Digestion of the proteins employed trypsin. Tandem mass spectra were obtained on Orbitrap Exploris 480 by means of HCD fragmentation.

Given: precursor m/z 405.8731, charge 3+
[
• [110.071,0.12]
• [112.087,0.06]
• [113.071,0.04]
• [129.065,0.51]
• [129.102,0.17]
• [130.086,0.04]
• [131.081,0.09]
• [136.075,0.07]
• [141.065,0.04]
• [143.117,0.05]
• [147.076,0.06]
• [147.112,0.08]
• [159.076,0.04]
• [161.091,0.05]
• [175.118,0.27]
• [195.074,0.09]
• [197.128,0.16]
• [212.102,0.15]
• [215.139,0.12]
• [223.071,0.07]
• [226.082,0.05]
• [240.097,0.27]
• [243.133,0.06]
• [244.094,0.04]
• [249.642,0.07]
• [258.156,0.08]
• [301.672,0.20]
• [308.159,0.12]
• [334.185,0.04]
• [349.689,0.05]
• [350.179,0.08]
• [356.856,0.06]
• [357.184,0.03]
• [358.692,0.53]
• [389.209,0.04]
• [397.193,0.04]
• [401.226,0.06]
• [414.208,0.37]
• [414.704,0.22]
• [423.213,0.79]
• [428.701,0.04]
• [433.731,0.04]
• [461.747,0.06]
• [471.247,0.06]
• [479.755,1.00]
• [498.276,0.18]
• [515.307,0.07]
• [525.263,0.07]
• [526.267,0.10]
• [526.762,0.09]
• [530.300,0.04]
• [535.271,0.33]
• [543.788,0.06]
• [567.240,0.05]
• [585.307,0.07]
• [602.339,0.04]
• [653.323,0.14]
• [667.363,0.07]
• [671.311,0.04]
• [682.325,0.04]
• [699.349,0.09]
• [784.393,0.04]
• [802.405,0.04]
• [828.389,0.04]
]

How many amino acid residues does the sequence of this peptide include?
A total of 10 residues.

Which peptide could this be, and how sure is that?
EQLENSPSRR [99%]

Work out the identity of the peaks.
175.12,y1
515.31,y4
258.16,y4²⁺
602.34,y5
301.67,y5²⁺
358.69,y6²⁺
423.21,y7²⁺
479.76,y8²⁺
543.79,y9²⁺
401.23,y3-NH3
498.28,y4-NH3
249.64,y4-NH3²⁺
585.31,y5-NH3
699.35,y6-NH3
349.69,y6-H2O²⁺
350.18,y6-NH3²⁺
828.39,y7-NH3
414.21,y7-H2O²⁺
414.70,y7-NH3²⁺
471.25,y8-NH3²⁺
535.27,y9-NH3²⁺
240.10,b2-H2O
215.14,internal-LE-CO
226.08,internal-EN-H2O
243.13,internal-LE
244.09,internal-EN
112.09,immonium R-NH3

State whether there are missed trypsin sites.
Missed sites: 1, after R9.

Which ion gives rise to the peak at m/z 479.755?
It is y8²⁺ at m/z 479.755: the last 8 residues (LENSPSRR), charge 2+.

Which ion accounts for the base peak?
The identity of the m/z 479.755 peak is y8²⁺: the last 8 residues (LENSPSRR), charge 2+.

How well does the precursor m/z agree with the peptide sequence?
Expected m/z 405.8741; deviation -2.4 ppm.